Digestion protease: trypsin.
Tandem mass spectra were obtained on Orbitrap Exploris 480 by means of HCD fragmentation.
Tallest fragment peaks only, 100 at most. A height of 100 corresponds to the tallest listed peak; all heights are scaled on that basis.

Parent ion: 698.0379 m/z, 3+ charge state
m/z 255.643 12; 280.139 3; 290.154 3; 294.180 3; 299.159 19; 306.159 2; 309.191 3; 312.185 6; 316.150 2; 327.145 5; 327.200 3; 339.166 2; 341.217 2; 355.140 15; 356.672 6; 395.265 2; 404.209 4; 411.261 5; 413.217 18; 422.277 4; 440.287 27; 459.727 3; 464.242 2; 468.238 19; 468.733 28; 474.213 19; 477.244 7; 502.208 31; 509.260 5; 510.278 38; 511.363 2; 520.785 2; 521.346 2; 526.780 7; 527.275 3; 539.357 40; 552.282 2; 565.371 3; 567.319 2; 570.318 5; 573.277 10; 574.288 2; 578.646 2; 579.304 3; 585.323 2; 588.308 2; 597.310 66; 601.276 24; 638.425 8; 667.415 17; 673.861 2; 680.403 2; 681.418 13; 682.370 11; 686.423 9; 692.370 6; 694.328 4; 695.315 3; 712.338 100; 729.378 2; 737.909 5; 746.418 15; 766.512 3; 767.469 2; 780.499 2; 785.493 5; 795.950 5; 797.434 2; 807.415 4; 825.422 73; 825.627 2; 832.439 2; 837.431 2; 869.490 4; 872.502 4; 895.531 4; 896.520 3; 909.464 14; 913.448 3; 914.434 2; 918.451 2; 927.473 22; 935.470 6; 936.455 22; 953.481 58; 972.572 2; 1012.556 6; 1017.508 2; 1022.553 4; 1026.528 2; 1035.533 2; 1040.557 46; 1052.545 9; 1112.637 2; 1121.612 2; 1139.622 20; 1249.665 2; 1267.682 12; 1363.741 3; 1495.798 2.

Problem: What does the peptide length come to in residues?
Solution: A total of 18 residues.

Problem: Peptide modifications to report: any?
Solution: Reportable modification: yes; cyclisation to pyroglutamate on the N-terminus.

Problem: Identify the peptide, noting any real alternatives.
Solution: [Gln->pyro-Glu]-QGWFVKPTLVQLDSPTHR
Confidence in the match: almost certain, 99%

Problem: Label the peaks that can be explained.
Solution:
712.338	y6
825.422	y7
597.310	y5
953.481	y8
1040.557	b9
510.278	y4
502.208	b4
468.733	y8-NH3 2+
440.287	internal-KPTL
601.276	b5
936.455	y8-NH3
927.473	b8
1139.622	b10
299.159	y5 2+
468.238	y8-H2O 2+
474.213	a4
413.217	y7 2+
746.418	y13 2+
355.140	b3
909.464	b8-H2O
255.643	y4 2+
1267.682	b11
682.370	y12 2+
1052.545	y9
477.244	y8 2+
526.780	y9 2+
356.672	y6 2+
692.370	p-NH3 3+
935.470	y8-H2O
1012.556	a9
737.909	y13-NH3 2+
327.145	a3
570.318	b10 2+
795.950	y14 2+
411.261	internal-PTLV
869.490	y15 2+
694.328	y6-H2O
1022.553	b9-H2O
404.209	y7-H2O 2+
807.415	y7-H2O
327.200	internal-KPT
290.154	y5-H2O 2+
695.315	y6-NH3
309.191	internal-KPT-H2O
1363.741	y12
579.304	y5-H2O
1495.798	b13
673.861	y12-NH3 2+
1121.612	b10-H2O
520.785	b9 2+
729.378	b6
1249.665	b11-H2O
464.242	b8 2+
316.150	internal-LDS
1035.533	y9-NH3
341.217	internal-LVQ

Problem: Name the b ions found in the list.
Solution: b3, b4, b5, b6, b8, b9, b10, b11 and b13.